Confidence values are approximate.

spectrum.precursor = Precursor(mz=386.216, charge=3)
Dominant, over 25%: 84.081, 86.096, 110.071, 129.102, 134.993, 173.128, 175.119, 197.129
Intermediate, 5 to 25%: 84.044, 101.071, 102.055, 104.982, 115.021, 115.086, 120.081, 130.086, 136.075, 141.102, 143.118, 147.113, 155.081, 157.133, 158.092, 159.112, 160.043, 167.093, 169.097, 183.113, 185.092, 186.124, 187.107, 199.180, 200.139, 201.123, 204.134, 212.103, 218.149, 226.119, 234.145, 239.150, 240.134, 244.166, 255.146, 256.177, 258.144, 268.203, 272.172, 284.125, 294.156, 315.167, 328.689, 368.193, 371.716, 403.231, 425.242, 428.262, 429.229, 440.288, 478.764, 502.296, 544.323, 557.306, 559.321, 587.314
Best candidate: SIVDK[Carbamidomethyl]EGVPR
Estimated confidence: weak, 60%
Also possible: SIVD[Carbamidomethyl]KEGVPR, very weak, 20%
The peaks do not settle the modification site.
From protein: Eukaryotic translation initiation factor 3 subunit C (Eif3c, Q8R1B4)
Residues: 95-104
Neutral mass: 1155.626 Da
Annotation for the leading candidate: imm. E-H2O (84.044), imm. L/I (86.096), imm. E (102.055), y1-NH3 (158.092), a2 (173.128), y1 (175.119), b2-H2O (183.113), y3^2 (186.124), b2 (201.123), y2-NH3 (255.146), y2 (272.172), y6^2 (371.716), y4 (428.262), y7^2 (429.229), y8^2 (478.764), y5 (557.306)

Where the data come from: Taxonomy: Mus musculus. Experimental condition: material: keratinocytes; genotype: Cre-inducible TurboID-MAP3K1 transgenic. Protease used: trypsin. Acquisition details: instrument Orbitrap Eclipse, fragmentation HCD.